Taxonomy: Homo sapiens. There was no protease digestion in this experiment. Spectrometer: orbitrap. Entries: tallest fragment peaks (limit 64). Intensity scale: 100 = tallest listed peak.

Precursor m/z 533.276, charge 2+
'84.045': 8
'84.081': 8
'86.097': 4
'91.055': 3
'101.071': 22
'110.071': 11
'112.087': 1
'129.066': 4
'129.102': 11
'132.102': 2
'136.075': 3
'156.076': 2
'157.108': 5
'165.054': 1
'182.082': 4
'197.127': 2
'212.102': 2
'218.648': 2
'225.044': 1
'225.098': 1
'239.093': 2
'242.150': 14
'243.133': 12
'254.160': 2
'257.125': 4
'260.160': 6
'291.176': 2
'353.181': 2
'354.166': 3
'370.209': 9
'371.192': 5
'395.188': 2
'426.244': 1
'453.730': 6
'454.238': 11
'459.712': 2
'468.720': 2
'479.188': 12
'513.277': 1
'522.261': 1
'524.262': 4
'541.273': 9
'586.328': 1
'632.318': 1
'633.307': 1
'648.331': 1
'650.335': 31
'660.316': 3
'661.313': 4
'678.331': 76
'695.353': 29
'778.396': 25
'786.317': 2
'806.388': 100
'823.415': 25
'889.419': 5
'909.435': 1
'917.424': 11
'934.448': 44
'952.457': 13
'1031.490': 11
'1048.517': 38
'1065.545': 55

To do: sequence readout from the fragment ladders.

Precursor neutral mass is 1064.537 Da (m/z 533.276, charge state 2+).

Reading the y ions from the C-terminus, with water plus a proton (19.018) as the start:
y1 132.102: +113.084 = L/I
y2 260.160: +128.058 = Q
y ion 909.435: +649.275 = a gap, left open
Step from the last y ion to MH+: 156.11 = R

b-ion ladder, read starting at the N-terminus, from a single proton (1.007):
b2 254.160: +253.153 = a gap that could be P + R
b4 454.238: +200.078 = a gap that could be A + E, or C + P
b5 541.273: +87.035 = S
b6 678.331: +137.058 = H
b7 806.388: +128.057 = Q
b8 934.448: +128.060 = Q
MH+ minus water minus the last b ion: 113.09 = L/I

Between the cleavages of b 254.160 and y 909.435, by the precursor mass: 97.04 = P

Reading, N- to C-terminus: RP<gap 200.078>SHQQL (unresolved stretches are given as masses). L = Leu or Ile.

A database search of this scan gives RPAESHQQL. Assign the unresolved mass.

200.078 Da is AE, whose residues add up to 200.080.
Total: 1064.536 Da calculated, 1064.537 Da from the precursor.

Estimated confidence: 99%
Annotated peaks:
84.045	E-H2O immonium
86.097	L/I immonium
101.071	Q immonium
110.071	H immonium
112.087	R-NH3 immonium
132.102	y1
225.098	SH internal
242.150	y2-H2O
243.133	y2-NH3
254.160	b2
257.125	QQ internal
260.160	y2
370.209	y3-H2O
371.192	y3-NH3
395.188	b7-NH3++
426.244	a4
454.238	b4
513.277	a5
541.273	b5
650.335	a6
660.316	b6-H2O
678.331	b6
778.396	a7
806.388	b7
909.435	y8
917.424	b8-NH3
934.448	b8
1065.545	precursor